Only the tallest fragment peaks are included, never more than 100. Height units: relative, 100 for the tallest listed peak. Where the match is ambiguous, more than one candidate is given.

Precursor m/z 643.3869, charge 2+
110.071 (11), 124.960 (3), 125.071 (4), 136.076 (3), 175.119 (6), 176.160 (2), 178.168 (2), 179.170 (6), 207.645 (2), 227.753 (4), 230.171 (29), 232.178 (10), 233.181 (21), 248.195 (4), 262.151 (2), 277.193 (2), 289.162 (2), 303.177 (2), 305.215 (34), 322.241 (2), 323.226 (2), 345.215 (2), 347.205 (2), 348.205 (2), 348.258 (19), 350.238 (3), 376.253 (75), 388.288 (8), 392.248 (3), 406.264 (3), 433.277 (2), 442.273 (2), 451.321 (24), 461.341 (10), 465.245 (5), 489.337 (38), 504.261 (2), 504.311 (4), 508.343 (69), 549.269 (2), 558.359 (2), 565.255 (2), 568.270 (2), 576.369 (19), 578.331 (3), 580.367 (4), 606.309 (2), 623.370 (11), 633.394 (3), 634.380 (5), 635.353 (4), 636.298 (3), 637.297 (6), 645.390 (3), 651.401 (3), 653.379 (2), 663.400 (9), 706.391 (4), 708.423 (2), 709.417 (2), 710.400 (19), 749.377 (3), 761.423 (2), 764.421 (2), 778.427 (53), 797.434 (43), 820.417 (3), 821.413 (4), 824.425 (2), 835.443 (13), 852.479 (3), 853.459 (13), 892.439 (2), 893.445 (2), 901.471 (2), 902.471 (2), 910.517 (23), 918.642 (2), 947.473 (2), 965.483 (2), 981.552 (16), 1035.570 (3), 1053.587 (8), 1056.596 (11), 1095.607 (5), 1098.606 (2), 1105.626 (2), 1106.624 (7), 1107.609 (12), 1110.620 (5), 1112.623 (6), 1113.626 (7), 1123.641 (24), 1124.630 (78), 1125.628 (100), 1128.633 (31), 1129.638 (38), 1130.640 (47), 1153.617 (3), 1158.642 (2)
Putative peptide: (tmtpro)-AISSDGK(tmtpro) 99%
Chemical formula: C43[13C]14H98N10[15N]4O18
Calculated monoisotopic mass: 1284.7535 Da
Mass error: +4.5 ppm
Protein match: U3 small nucleolar RNA-interacting protein 2 (RRP9, O43818)
Residues: 206-212
Cleavage: one end was not made by the enzyme
Labelled peaks:
- y1, 451.32
- y2, 508.34
- y3, 623.37
- y4, 710.40
- y5, 797.43
- y6, 910.52
- b1, 376.25
- b2, 489.34
- b3, 576.37
- b4, 663.40
- b5, 778.43
- b6, 835.44
- b3-H2O, 558.36
- b4-H2O, 645.39
- a1, 348.26
- a2, 461.34
- precursor-H2O++, 634.38
- tag ion, 305.22

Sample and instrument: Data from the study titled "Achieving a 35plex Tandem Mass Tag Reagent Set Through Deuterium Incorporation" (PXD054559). Sample: Homo sapiens. Sample details: material: cells. The peptides come from proteins digested with trypsin. Precursor fragmentation: HCD.